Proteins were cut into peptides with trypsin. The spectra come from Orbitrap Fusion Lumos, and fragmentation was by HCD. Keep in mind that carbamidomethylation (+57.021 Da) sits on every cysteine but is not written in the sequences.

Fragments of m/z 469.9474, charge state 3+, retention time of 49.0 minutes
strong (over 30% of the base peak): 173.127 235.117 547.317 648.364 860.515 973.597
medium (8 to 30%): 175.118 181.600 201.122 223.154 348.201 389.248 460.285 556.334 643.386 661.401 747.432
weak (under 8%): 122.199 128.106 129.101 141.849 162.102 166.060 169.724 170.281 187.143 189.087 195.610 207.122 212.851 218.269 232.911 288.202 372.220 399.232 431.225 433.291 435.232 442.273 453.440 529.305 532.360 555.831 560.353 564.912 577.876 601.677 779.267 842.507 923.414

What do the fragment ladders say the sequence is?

The precursor m/z of 469.9474 at charge 3+ translates to a neutral mass of 1406.820 Da.

Start at 19.018 (water plus a proton) and follow the y series from the C-terminus:
y1 175.118: +156.100 = R
y2 288.202: +113.084 = L/I
y3 389.248: +101.046 = T
y4 460.285: +71.037 = A
y5 547.317: +87.032 = S
y6 648.364: +101.047 = T
y7 747.432: +99.068 = V
y8 860.515: +113.083 = L/I
y9 973.597: +113.082 = L/I
Subtracting the last y ion from MH+: 434.23 = residues not identified by this step

Beginning at a proton (1.007), read the b ions from the N-terminus:
b2 201.122: +200.115 = a mass that would fit L/I + S, or T + V
b4 435.232: +234.110 = a mass that would fit A + Y, or F + S, or H + P
b6 661.401: +226.169 = maybe L/I + L/I

Putting the steps together: {200.115}{234.110}LLVTSATLR. This is not a full sequence. Mass does not tell L from I, so L stands for either.

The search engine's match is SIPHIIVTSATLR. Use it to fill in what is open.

- SI: calculated 200.116, observed 200.115
- PH: calculated 234.112, observed 234.110
Calculated mass 1406.825 Da; observed 1406.820 Da.

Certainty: 99%
Assignments: 173.127 a2; 175.118 y1; 189.087 internal TS; 201.122 b2; 207.122 internal PH-CO; 235.117 internal PH; 288.202 y2; 348.201 internal IPH; 372.220 y3-NH3; 389.248 y3; 435.232 b4; 442.273 y4-H2O; 460.285 y4; 529.305 y5-H2O; 547.317 y5; 555.831 y10 2+; 556.334 y10 2+ iso1; 560.353 internal PHIIV; 643.386 b6-H2O; 648.364 y6; 661.401 b6; 747.432 y7; 842.507 y8-H2O; 860.515 y8; 973.597 y9